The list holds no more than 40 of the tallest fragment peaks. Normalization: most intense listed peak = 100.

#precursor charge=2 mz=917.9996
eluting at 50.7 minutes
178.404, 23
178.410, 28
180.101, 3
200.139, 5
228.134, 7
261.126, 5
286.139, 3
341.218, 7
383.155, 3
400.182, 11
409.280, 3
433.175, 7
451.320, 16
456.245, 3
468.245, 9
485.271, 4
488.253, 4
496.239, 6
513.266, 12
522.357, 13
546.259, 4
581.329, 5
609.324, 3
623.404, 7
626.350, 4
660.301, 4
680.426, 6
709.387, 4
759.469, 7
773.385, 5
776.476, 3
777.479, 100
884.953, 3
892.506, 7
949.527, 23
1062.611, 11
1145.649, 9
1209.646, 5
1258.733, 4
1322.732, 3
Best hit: GDINLLM[+15.9949]LGDPGTAK[+304.2071], confident, 99%
Calculated monoisotopic mass: 1833.9831 Da
Precursor mass error: +0.8 ppm
Backbone bonds with an ion: 12 of 14
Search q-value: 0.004
Taxon: Homo sapiens
Order not shown by the fragments: G1-I3
Annotation: 451.320 y1, 522.357 y2, 623.404 y3, 680.426 y4, 777.479 y5, 892.506 y6, 949.527 y7, 1062.611 y8, 1209.646 y9, 1322.732 y10, 286.139 b3, 400.182 b4, 513.266 b5, 626.350 b6, 773.385 b7, 759.469 y5-H2O, 1145.649 y9-CH4SO, 1258.733 y10-CH4SO, 383.155 b4-NH3, 496.239 b5-NH3, 609.324 b6-NH3, 709.387 b7-CH4SO, 485.271 a5, 200.139 IN-CO internal, 228.134 IN internal, 261.126 LM[+15.9949] internal, 341.218 INL internal, 433.175 M[+15.9949]LGD internal, 456.245 DINL internal, 488.253 NLLM[+15.9949] internal

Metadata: Origin (species): Homo sapiens. Digested with trypsin. Data were collected with HCD fragmentation on Orbitrap Fusion Lumos.